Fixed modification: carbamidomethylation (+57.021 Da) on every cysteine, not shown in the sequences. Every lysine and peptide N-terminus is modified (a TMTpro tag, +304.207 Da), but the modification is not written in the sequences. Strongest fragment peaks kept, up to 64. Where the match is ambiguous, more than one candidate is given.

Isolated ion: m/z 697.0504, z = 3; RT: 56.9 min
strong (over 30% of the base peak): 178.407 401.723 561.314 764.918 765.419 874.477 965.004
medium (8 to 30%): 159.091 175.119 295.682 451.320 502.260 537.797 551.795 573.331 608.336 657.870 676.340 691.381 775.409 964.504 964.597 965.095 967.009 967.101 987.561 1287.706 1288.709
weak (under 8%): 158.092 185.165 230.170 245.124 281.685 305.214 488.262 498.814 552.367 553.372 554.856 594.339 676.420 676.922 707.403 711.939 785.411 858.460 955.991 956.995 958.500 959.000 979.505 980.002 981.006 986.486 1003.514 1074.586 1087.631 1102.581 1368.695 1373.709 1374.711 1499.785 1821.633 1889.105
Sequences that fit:
1. REPDSNVIVVDWLSR	0.99
Modifications: only the fixed ones
Molecular formula: C86[13C]7H150N24[15N]2O28
Cleavages seen: 9 of 14
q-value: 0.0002
Source protein: Lipoprotein lipase (LPL, P06858)
Position in protein: 102-116
Taxon: Homo sapiens
Residues the ladder does not order: R1-E2, P3-D4, S5-N6, W12-S14
Fragment assignments:
| m/z | ion |
|---|---|
| 175.119 | y1 |
| 561.314 | y4 |
| 676.340 | y5 |
| 775.409 | y6 |
| 874.477 | y7 |
| 987.561 | y8 |
| 1287.706 | y11 |
| 1499.785 | y13 |
| 295.682 | b2++ |
| 401.723 | b4++ |
| 1003.514 | b6 |
| 502.260 | b6++ |
| 1102.581 | b7 |
| 551.795 | b7++ |
| 608.336 | b8++ |
| 657.870 | b9++ |
| 707.403 | b10++ |
| 764.918 | b11++ |
| 158.092 | y1-NH3 |
| 245.124 | y2-NH3 |
| 573.331 | b2-NH3 |
| 785.411 | b4-NH3 |
| 986.486 | b6-NH3 |
| 1074.586 | a7 |
| 691.381 | precursor-NH3+++ |
| 159.091 | Imm-W |
| 305.214 | intact tag |
| 765.419 | b11++ 13C |
| 1288.709 | y11 13C |

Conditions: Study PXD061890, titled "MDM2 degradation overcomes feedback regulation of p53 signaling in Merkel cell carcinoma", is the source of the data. The sample material stems from Homo sapiens. Digestion protease: trypsin. Note that the data were acquired on Orbitrap Fusion Lumos with HCD fragmentation.